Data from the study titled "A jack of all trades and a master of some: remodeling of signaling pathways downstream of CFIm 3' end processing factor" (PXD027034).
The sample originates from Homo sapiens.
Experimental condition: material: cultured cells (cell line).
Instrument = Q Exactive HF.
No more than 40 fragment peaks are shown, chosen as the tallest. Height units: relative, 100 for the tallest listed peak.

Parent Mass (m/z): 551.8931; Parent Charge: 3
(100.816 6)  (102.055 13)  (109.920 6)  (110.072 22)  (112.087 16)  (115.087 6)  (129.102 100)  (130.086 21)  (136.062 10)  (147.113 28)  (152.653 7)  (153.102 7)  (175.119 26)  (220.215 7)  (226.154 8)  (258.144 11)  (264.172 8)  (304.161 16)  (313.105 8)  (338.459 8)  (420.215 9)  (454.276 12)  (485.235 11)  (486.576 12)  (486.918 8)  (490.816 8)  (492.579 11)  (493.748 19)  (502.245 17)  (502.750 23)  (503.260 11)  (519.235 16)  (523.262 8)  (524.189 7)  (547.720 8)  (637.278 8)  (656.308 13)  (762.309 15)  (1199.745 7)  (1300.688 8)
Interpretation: no confident match